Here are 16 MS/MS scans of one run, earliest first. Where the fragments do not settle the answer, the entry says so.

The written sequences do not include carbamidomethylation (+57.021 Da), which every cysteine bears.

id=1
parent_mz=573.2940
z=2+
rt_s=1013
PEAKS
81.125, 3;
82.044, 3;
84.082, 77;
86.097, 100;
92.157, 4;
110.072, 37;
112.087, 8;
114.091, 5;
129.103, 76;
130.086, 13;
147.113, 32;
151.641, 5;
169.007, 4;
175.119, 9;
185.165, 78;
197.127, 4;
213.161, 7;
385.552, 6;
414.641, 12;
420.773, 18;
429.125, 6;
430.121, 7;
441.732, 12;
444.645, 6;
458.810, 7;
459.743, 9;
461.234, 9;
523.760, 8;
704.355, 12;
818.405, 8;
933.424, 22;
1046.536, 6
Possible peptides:
- VIDNKDNAEK, probability 0.99
Labelled peaks:
84.082  imm K-NH3
86.097  imm L/I
129.103  y1-H2O
130.086  y1-NH3
147.113  y1
185.165  a2
213.161  b2
461.234  y4
523.760  y9++
704.355  y6
818.405  y7
933.424  y8

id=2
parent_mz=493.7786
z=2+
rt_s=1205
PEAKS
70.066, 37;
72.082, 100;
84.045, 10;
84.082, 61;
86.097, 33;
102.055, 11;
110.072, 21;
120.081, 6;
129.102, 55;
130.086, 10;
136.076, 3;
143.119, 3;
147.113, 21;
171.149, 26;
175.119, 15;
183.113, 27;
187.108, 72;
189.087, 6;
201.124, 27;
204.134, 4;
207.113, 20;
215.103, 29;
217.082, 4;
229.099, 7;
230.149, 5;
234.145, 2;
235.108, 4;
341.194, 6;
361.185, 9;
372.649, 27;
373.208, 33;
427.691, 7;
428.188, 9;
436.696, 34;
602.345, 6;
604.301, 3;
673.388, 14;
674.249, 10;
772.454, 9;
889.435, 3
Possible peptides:
- DVVATKPEK, probability 0.99
Labelled peaks:
70.066  imm P
72.082  imm V
84.045  imm E-H2O
84.082  imm K-NH3
102.055  imm E
129.102  y1-H2O
130.086  y1-NH3
147.113  y1
187.108  a2
215.103  b2
230.149  TK internal
373.208  y3
602.345  y5
673.388  y6
772.454  y7

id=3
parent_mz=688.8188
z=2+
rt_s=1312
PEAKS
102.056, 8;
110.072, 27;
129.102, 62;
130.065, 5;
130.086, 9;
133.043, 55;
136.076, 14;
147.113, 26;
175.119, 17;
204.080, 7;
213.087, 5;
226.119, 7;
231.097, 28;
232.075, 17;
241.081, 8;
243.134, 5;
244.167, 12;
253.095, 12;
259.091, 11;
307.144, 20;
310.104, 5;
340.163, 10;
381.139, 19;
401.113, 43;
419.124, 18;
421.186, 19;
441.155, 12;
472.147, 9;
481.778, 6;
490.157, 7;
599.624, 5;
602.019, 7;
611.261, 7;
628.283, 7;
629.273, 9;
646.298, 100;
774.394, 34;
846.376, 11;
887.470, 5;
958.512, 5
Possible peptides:
- EECAIKPQNCK, probability 0.99
Labelled peaks:
102.056  a1
129.102  y1-H2O
130.086  y1-NH3
133.043  imm C(cam)
147.113  y1
204.080  CA-CO internal
226.119  PQ internal
231.097  a2
232.075  CA internal
241.081  b2-H2O
259.091  b2
307.144  y2
340.163  PQN internal
401.113  b3-H2O
419.124  b3
421.186  y3
472.147  b4-H2O
490.157  b4
629.273  y5-NH3
646.298  y5
774.394  y6
887.470  y7
958.512  y8

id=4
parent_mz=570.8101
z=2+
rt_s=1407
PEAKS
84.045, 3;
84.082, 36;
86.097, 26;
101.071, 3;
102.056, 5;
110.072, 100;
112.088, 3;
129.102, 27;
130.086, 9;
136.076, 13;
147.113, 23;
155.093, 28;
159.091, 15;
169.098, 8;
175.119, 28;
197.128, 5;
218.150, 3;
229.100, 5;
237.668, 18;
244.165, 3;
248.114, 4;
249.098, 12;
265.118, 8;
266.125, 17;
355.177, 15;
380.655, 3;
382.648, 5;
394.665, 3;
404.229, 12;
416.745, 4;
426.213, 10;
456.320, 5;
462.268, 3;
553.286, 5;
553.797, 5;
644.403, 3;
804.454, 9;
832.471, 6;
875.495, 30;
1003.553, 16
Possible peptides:
- HQATQIVSTR, probability 0.99
Labelled peaks:
84.045  imm Q-NH3
86.097  imm L/I
101.071  imm Q
110.072  imm H
112.088  imm R-NH3
175.119  y1
248.114  b2-H2O
249.098  b2-NH3
266.125  b2
462.268  y4
804.454  y7
875.495  y8
1003.553  y9

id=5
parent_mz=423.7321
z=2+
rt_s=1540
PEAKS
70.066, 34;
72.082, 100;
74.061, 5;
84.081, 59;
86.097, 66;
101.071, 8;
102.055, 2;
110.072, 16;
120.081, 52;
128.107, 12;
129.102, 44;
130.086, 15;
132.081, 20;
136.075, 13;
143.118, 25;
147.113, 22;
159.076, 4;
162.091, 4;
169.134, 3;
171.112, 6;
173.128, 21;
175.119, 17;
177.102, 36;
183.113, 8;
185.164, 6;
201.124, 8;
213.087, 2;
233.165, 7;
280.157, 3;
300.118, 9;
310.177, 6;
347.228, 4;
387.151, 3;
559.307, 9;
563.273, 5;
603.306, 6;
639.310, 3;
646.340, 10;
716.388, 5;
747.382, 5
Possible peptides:
- VTSPDSIK, probability 0.99
Labelled peaks:
70.066  imm P
72.082  imm V
74.061  imm T
84.081  imm K-NH3
86.097  imm L/I
129.102  y1-H2O
130.086  y1-NH3
147.113  y1
173.128  a2
183.113  b2-H2O
201.124  b2
213.087  PD internal
280.157  y5++
300.118  SPD internal
347.228  y3
387.151  SPDS internal
559.307  y5
646.340  y6
747.382  y7

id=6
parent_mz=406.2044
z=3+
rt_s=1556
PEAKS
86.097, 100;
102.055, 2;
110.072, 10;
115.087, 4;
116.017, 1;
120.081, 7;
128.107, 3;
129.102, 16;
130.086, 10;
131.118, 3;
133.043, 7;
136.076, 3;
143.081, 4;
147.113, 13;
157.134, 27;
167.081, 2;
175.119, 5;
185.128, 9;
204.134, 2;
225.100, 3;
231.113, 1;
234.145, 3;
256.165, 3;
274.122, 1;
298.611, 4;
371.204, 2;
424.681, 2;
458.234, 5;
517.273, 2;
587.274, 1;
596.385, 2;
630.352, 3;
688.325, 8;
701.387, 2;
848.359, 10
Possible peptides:
- IAALCTESHSK, probability 0.99
Labelled peaks:
86.097  imm L/I
102.055  imm E
110.072  imm H
115.087  AA-CO internal
129.102  y1-H2O
130.086  y1-NH3
133.043  imm C(cam)
143.081  AA internal
147.113  y1
157.134  a2
185.128  b2
225.100  SH internal
234.145  y2
256.165  b3
274.122  LC internal
371.204  y3
424.681  y7++
458.234  y4
587.274  y5
688.325  y6
848.359  y7

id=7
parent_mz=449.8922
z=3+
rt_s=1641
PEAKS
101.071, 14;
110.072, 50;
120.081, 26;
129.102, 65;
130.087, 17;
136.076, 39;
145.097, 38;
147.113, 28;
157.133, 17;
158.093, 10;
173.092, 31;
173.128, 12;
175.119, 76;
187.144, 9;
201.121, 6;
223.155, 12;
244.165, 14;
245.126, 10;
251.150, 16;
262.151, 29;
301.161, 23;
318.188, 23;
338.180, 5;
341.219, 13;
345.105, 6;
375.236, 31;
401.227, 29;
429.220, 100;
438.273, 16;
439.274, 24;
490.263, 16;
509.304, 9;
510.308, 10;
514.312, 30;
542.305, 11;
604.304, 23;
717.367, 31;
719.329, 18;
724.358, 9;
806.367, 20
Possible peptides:
- RGSQLSDNDISR, probability 0.99
Labelled peaks:
101.071  imm Q
158.093  y1-NH3
175.119  y1
245.126  y2-NH3
262.151  y2
301.161  b3
345.105  DND internal
375.236  y3
401.227  a4
429.220  b4
490.263  y4
514.312  a5
542.305  b5
604.304  y5
719.329  y6
806.367  y7

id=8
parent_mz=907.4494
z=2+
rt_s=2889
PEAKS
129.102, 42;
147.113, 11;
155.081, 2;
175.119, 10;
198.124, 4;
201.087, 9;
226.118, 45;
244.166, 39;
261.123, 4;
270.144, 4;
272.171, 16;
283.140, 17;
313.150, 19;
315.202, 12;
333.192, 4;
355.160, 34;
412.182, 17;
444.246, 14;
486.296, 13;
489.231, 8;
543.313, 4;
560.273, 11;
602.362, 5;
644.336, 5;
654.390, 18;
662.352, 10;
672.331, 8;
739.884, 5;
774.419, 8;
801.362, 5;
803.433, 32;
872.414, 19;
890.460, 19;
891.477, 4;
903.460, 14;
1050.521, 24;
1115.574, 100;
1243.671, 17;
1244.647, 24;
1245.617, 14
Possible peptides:
- STVGPQEPQSPYVEAPK, probability 0.99
Labelled peaks:
129.102  y1-H2O
147.113  y1
244.166  y2
270.144  b3-H2O
283.140  GPQ internal
313.150  PQS internal
315.202  y3
355.160  PQE internal
412.182  GPQE internal
444.246  y4
489.231  PYVE internal
543.313  y5
560.273  PYVEA internal
672.331  PQSPYV internal
803.433  y7
890.460  y8
1115.574  y10

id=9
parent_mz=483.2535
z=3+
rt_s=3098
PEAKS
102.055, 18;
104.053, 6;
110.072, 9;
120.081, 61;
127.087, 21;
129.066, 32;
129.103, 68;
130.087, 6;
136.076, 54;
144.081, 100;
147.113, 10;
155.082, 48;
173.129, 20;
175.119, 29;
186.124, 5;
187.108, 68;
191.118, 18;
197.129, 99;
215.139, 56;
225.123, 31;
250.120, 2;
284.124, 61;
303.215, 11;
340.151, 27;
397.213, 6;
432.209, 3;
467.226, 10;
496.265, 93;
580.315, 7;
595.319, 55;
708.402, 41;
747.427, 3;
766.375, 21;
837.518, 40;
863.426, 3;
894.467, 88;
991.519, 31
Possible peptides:
- ELDVPGEIYERK, probability 0.50
- EIDVPGEIYERK, probability 0.50
Labelled peaks for the first candidate:
102.055  a1
127.087  PG-CO internal
129.103  y1-H2O
130.087  y1-NH3
136.076  imm Y
147.113  y1
155.082  PG internal
197.129  VP internal
215.139  a2
225.123  b2-H2O
284.124  PGE internal
303.215  y2
340.151  b3-H2O
496.265  y8++
595.319  y4
708.402  y5
894.467  y7
991.519  y8

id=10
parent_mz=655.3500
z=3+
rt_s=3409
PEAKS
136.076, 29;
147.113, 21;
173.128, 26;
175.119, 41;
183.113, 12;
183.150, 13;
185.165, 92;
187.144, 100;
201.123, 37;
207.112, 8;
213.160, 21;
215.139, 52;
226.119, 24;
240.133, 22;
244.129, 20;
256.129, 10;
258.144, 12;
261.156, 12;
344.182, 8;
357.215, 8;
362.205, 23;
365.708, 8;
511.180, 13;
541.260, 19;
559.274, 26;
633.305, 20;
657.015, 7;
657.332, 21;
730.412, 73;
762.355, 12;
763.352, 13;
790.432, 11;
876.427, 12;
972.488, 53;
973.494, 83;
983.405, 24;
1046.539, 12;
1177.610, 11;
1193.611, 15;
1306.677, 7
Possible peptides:
- VISDDKLFGGTTPGTITNK, probability 0.90
Labelled peaks:
147.113  y1
185.165  a2
213.160  b2
244.129  y2-NH3
256.129  TPG internal
261.156  y2
357.215  DKL internal
362.205  y3
365.708  y7++
657.332  b13-H2O++
730.412  y7
876.427  y17++
972.488  y10-NH3
1046.539  y11
1193.611  y12
1306.677  y13

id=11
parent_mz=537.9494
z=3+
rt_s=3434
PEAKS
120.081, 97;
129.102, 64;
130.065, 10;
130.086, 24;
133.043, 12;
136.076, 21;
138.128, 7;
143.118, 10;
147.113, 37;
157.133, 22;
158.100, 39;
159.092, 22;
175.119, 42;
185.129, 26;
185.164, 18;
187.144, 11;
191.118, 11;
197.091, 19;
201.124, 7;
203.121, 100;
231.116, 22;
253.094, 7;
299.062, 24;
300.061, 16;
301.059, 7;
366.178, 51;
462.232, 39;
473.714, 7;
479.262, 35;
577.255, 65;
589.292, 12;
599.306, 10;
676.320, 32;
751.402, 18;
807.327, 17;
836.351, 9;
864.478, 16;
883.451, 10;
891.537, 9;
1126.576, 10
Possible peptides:
- MVLAASGVDHEELLK, probability 0.90
Labelled peaks:
129.102  y1-H2O
130.086  y1-NH3
147.113  y1
187.144  y3++
203.121  a2
231.116  b2
599.306  y11++
751.402  y6-NH3
883.451  y7
1126.576  y10

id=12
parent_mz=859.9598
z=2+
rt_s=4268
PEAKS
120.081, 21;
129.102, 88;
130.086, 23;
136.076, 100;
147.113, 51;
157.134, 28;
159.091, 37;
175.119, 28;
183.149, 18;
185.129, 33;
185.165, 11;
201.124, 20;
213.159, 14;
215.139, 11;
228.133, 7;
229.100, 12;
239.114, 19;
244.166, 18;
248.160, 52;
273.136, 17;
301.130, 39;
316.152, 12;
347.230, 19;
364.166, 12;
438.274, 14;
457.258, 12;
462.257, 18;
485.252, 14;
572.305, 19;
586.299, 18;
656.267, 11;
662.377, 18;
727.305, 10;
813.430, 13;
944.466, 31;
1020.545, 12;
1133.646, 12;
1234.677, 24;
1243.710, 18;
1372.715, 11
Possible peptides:
- AIYHTLNMLSLDVTK, probability 0.99
Labelled peaks:
129.102  y1-H2O
130.086  y1-NH3
136.076  imm Y
147.113  y1
157.134  a2
185.129  b2
201.124  LS internal
215.139  TL internal
228.133  LN internal
239.114  HT internal
248.160  y2
273.136  YH-CO internal
301.130  YH internal
316.152  SLD internal
347.230  y3
457.258  a4
462.257  y4
485.252  b4
586.299  b5
662.377  y6
813.430  b7
944.466  b8
1020.545  y9
1234.677  y11
1372.715  b12

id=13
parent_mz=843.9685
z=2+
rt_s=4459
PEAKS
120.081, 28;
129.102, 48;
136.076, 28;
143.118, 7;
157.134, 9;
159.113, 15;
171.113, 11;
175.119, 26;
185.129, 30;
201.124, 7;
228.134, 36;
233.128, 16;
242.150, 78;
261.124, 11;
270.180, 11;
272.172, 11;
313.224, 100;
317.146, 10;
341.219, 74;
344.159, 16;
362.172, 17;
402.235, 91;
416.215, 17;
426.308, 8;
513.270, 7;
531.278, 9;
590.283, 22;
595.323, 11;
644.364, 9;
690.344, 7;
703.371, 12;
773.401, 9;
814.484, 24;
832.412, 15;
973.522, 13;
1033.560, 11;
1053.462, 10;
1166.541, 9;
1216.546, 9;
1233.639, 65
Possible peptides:
- LAGVIPYTVELEPGTK, probability 0.99
Labelled peaks:
129.102  y1-H2O
136.076  imm Y
157.134  a2
185.129  b2
201.124  TV internal
228.134  AGV internal
233.128  PY-CO internal
242.150  b3
261.124  PY internal
270.180  GVI internal
313.224  a4
341.219  b4
344.159  PYT-H2O internal
362.172  PYT internal
402.235  y4
513.270  y5-H2O
531.278  y5
590.283  PYTVE internal
644.364  y6
703.371  PYTVEL internal
773.401  y7
973.522  y9
1233.639  y11

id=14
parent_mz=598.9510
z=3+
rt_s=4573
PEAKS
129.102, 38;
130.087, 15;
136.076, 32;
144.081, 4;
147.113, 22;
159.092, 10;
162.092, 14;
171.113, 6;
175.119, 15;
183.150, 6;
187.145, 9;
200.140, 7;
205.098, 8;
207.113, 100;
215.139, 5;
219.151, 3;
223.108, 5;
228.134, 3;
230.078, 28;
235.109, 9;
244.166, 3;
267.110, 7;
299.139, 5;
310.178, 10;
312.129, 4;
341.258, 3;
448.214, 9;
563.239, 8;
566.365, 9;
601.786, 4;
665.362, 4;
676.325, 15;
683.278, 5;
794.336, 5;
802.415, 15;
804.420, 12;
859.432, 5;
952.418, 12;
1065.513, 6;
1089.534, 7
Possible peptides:
- SFDNLETWHEEFLK, probability 0.90
Labelled peaks:
129.102  y1-H2O
130.087  y1-NH3
147.113  y1
159.092  imm W
207.113  a2
235.109  b2
665.362  y5
802.415  y6
1089.534  y8

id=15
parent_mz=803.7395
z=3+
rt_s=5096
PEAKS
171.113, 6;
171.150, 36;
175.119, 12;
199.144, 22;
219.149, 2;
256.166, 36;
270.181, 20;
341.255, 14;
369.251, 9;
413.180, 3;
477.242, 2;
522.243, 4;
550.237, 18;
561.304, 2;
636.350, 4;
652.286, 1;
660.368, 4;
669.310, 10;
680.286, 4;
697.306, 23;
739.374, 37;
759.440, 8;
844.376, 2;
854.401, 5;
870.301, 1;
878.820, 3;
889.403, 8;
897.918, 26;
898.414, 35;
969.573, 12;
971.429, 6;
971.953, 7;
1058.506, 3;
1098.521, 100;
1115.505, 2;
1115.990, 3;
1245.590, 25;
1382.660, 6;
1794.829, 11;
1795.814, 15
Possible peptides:
- VVGIVFPGGSNHFPFDYVNSTR, probability 0.99
Labelled peaks:
171.113  GI internal
171.150  a2
175.119  y1
199.144  b2
256.166  b3
270.181  VGI internal
341.255  a4
369.251  b4
413.180  PGGSN internal
477.242  y4
550.237  PGGSNH internal
739.374  y6
854.401  y7
889.403  y16-NH3++
897.918  y16++
898.414  y16++ iso1
1098.521  y9
1245.590  y10
1382.660  y11
1794.829  y16

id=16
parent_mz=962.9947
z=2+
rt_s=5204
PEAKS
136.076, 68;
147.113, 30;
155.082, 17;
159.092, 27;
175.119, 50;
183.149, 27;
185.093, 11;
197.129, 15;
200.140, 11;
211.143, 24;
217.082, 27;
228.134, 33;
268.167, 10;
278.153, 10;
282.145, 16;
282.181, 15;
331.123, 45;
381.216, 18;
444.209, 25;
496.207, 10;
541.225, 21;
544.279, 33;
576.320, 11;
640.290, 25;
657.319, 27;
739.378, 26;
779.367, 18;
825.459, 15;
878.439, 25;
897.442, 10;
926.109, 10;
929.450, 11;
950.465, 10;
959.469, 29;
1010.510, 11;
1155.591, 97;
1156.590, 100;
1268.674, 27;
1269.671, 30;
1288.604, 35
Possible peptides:
- TDNLNVLPVGYGFSAVMK, probability 0.99
Labelled peaks:
136.076  imm Y
147.113  y1
183.149  LP-CO internal
197.129  PV internal
200.140  NL-CO internal
211.143  LP internal
217.082  b2
228.134  NL internal
278.153  y2
331.123  b3
444.209  b4
541.225  b5-NH3
640.290  b6-NH3
657.319  b6
739.378  y7
959.469  y9
1155.591  y11
1156.590  y11 iso1
1268.674  y12
1269.671  y12 iso1

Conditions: organism=Arabidopsis thaliana. Liquid-grown seedling roots treated with NAA; DTSSP crosslinking, microsome solubilisation in CHAPS, anti-GFP magnetic bead co-IP; short SDS-PAGE, in-gel trypsin digestion; C18 nanoLC 60 min gradient, Q Exactive HF, top-12 HCD. Sample details: strain: Col-0; material: roots; treatment: naphthyl acetic acid; dose: 5 µM; time: 3 days after treatment (17 days growth); medium: 0.3x Murashige and Skoog, 1% sucrose, liquid; extract: anti-GFP co-immunoprecipitation of crosslinked microsomes. The sample was digested using trypsin.